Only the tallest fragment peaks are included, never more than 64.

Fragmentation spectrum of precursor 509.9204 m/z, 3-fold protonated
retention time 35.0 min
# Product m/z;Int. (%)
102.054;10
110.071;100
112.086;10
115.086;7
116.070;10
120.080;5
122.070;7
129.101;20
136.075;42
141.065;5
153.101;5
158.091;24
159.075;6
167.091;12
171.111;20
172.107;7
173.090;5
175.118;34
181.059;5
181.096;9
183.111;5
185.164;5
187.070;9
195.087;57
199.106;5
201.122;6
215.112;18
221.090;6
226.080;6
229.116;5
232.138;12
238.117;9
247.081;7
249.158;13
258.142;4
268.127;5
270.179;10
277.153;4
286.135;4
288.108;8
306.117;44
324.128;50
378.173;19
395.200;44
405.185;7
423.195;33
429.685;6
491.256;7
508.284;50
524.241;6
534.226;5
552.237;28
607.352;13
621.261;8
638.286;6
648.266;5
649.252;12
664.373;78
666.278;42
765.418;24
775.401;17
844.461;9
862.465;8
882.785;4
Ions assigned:
| m/z | ion |
|---|---|
| 102.054 | Imm-E |
| 110.071 | Imm-H |
| 112.086 | Imm-R-NH3 |
| 136.075 | Imm-Y |
| 141.065 | internal TG-H2O |
| 158.091 | y1-NH3 |
| 159.075 | internal TG |
| 167.091 | a2 |
| 171.111 | internal PT-CO |
| 175.118 | y1 |
| 181.096 | internal PT-H2O |
| 187.070 | internal GE |
| 195.087 | b2 |
| 199.106 | internal PT |
| 201.122 | internal EV-CO |
| 215.112 | y2-NH3 |
| 221.090 | internal YG |
| 229.116 | internal EV |
| 232.138 | y2 |
| 249.158 | internal LY-CO |
| 258.142 | internal TGV |
| 268.127 | internal GEV-H2O |
| 270.179 | internal GVL |
| 277.153 | internal LY |
| 286.135 | internal GEV |
| 306.117 | b3-H2O |
| 324.128 | b3 |
| 378.173 | y3-NH3 |
| 395.200 | y3 |
| 405.185 | b4-H2O |
| 423.195 | b4 |
| 491.256 | y4-NH3 |
| 508.284 | y4 |
| 524.241 | a5 |
| 534.226 | b5-H2O |
| 552.237 | b5 |
| 607.352 | y5 |
| 638.286 | a6 |
| 648.266 | b6-H2O |
| 649.252 | b6-NH3 |
| 664.373 | y6 |
| 666.278 | b6 |
| 765.418 | y7 |
| 844.461 | y8-H2O |
| 862.465 | y8 |
Proposed peptides:
#1 HGEVENPTGVLYGR	99%
PTMs: none | Formula: C66H102N20O22 | Monoisotopic mass: 1526.7478 Da | Bonds covered: 12 of 13 | Protein's organism: Streptomyces coelicolor | Order not shown by the fragments: H1-G2

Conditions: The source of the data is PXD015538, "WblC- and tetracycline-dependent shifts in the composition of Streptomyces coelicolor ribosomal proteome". Organism(s): Streptomyces coelicolor A3(2). The study tests whether the antibiotic-responsive transcription factor WblC (WhiB7) changes the protein composition of ribosomes during tetracycline stress in Streptomyces coelicolor. 70S ribosome fractions from untreated wild type, tetracycline-treated wild type and tetracycline-treated ΔwblC cells were compared by label-free quantitative proteomics. Sample conditions: strain: A3(2); material: 70S ribosome fraction; genotype: wild type; treatment: untreated. The proteins underwent trypsin digestion. Instrument: Q Exactive, HCD.